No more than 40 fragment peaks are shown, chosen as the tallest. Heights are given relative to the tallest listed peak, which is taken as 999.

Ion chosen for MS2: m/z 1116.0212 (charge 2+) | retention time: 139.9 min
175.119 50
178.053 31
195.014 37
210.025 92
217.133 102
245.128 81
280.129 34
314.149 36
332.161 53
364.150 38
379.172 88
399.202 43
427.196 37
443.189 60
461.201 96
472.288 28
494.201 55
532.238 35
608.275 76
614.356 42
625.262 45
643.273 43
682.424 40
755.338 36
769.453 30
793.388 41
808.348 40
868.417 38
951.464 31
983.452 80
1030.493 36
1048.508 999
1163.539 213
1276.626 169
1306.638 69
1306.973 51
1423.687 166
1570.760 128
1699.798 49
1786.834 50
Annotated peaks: y1 +R (175.12) | y3 +TC (379.17) | y4 +D (494.20) | y7 +SVL (793.39) | y9 +GT (951.46) | y10 +P (1048.51) | y11 +D (1163.54) | y12 +L (1276.63) | y13 +F (1423.69) | y14 +F (1570.76) | y15 +E (1699.80) | y16 +S (1786.83) | b5 (532.24) | b7 +EF (808.35) | y10-18 (1030.49) | b3-18 (280.13) | b4-18 (427.20) | b6-18 (643.27) | int(PF-28) (217.13) | int(PF) (245.13) | int(PFS-18) (314.15) | int(PFS) (332.16) | int(FSE) (364.15) | int(PFSE) (461.20) | int(PFSEF) (608.28) | int(PFSEFF) (755.34)
Proposed peptide: EAPFSEFFLDPGTSVLDTCR
ID confidence: 99%
Competing matches: none found
Modifications: none
Formula: C100H147N23O33S
Theoretical neutral mass: 2230.0252 Da
Error: +1.2 ppm
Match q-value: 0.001
Protein's organism: Homo sapiens
Neutral mass: 2230.028 Da
Stretches of unproven order: E1-F4, G12-T13, S14-L16, T18-C19

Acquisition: Organisms in this study: Homo sapiens and Mus musculus. Digestion: trypsin. The experiment used Q Exactive as its mass spectrometer.